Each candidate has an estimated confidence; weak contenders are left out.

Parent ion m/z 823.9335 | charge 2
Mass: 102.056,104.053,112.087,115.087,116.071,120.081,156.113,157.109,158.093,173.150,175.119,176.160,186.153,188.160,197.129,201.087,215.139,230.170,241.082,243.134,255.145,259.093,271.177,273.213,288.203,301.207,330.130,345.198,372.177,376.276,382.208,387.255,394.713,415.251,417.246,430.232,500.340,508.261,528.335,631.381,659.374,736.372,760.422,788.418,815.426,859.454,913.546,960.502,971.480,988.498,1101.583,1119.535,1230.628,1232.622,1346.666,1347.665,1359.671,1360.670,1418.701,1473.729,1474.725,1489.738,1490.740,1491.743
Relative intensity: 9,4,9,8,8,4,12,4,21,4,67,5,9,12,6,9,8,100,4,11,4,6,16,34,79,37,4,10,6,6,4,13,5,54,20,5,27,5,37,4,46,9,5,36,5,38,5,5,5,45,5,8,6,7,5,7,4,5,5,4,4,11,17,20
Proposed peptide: [TMT6plex]-ANLMQ[Deamidated]AEIEELR
Estimated confidence: moderate
Precursor neutral mass: 1645.852 Da
Peak labels: immonium E (102.056), immonium M (104.053), immonium R-NH3 (112.087), y1-H2O (157.109), y1-NH3 (158.093), y1 (175.119), Q[Deamidated]A internal (201.087), EI-CO internal (215.139), whole tag (230.170), EE-H2O internal (241.082), EI internal (243.134), EE internal (259.093), y2-NH3 (271.177), a1 (273.213), y2 (288.203), b1 (301.207), Q[Deamidated]AE internal (330.130), EIE internal (372.177), a2 (387.255), y6++ (394.713), b2 (415.251), y3 (417.246), y7++ (430.232), a3 (500.340), b3 (528.335), a4 (631.381), b4 (659.374), a5 (760.422), b5 (788.418), prec-NH3++ (815.426), b6 (859.454), a7 (960.502), b7-NH3 (971.480), b7 (988.498), b8 (1101.583), y9 (1119.535), b9 (1230.628), y10 (1232.622), y11 (1346.666), y11 13C (1347.665), b10 (1359.671), b10 13C (1360.670)

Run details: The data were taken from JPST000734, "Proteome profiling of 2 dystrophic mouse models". Material from Mus musculus was analysed. Recorded for this sample: strain: C57BL/6 background; material: tibialis anterior muscle; health: mixed: healthy and Duchenne muscular dystrophy models; time: 16 weeks of age; multiplexed genotypes: wild type, mdx, mdx52 (3 mice each); fraction: IEF fraction 26. The proteins were cleaved with trypsin. Which instrument and fragmentation? Q Exactive and HCD.